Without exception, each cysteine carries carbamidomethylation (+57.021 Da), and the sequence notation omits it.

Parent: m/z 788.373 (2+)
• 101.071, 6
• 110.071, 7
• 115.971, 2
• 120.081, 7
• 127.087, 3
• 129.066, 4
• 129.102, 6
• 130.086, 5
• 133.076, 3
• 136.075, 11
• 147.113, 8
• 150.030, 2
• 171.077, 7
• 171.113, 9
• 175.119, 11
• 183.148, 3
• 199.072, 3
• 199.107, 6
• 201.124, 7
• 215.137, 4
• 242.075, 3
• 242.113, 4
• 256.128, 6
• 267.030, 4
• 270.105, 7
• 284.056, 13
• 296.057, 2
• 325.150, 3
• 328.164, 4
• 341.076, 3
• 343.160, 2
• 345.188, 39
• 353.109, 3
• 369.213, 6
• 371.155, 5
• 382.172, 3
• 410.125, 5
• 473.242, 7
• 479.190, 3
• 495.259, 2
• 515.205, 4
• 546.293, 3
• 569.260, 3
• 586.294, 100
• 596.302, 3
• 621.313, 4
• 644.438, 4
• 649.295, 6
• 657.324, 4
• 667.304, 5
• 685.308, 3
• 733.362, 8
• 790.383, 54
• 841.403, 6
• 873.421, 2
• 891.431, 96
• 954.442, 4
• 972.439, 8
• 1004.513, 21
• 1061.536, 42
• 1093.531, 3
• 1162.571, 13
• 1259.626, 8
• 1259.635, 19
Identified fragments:
175.119  y1 +R
345.188  y3 +P[Oxidation]G
473.242  y5 +GA
586.294  y6 +P[Oxidation]
733.362  y7 +F
790.383  y8 +G
891.431  y9 +T
1004.513  y10 +L
1061.536  y11 +G
1259.635  y13 +PT
515.205  b6
685.308  b8 +GL
328.164  y3-NH3
873.421  y9-H2O
621.313  y13-H2O²⁺
242.075  b3-H2O
667.304  b8-H2O
972.439  b11-H2O
101.071  GA-CO internal
129.066  GA internal
171.077  P[Oxidation]G internal
171.113  GL internal
199.107  PT internal
215.137  LT internal
242.113  SGP internal
256.128  GPT internal
343.160  SGPT internal
369.213  PTGL internal
120.081  immonium F
Match: GDSGPTGLTGFP[Oxidation]GAP[Oxidation]GR, 75%; else another sequence or form, 25%
Neutral mass: 1574.731 Da

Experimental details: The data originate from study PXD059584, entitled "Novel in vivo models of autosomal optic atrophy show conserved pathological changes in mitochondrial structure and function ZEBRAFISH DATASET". The sample derives from Danio rerio. Digestion enzyme: trypsin. Instrument of acquisition: Q Exactive. Fragment m/z values are singly charged equivalents where a charge could be assigned, and as recorded otherwise.